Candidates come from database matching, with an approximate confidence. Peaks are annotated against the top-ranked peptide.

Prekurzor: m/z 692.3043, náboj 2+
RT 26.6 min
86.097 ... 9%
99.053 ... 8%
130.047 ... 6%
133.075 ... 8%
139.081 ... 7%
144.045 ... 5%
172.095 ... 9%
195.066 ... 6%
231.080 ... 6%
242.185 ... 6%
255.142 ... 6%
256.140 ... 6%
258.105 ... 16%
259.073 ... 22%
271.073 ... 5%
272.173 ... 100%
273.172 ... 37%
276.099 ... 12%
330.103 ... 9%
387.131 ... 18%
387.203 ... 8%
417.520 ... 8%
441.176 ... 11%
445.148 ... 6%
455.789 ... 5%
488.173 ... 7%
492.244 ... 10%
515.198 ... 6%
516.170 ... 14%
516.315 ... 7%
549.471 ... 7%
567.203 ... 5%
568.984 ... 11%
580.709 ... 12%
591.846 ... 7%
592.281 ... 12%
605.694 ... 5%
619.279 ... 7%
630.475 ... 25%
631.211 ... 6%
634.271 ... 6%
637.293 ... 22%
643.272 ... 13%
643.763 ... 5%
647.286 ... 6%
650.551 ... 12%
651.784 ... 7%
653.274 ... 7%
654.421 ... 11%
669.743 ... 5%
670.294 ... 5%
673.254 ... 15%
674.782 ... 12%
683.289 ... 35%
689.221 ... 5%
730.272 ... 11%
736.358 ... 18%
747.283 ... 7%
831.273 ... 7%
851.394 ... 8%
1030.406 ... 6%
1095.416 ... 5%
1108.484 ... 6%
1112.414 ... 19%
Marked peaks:
272.173,y2 +PR
387.203,y3 +D
637.293,y5 +SY
736.358,y6 +V
851.394,y7 +D
1108.484,y10 +AGE
276.099,b2 +QM[Oxidation]
1112.414,b10
255.142,y2-NH3
619.279,y5-H2O
259.073,b2-NH3
387.131,b4-NH3
515.198,b5-H2O
516.170,b5-NH3
631.211,b6-NH3
730.272,b7-NH3
683.289,p-H2O²⁺
Top hit: QM[Oxidation]AGEDVSYDPR 90%
Formula: C56H86N16O23S
Theoretical neutral mass: 1382.5772 Da
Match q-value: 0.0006
Species: Haloferax mediterranei
Observed mass: 1382.594 Da

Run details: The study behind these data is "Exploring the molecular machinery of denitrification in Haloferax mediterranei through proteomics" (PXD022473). The sample was taken from Haloferax mediterranei ATCC 33500. Digest: trypsin. Fragmented using CID.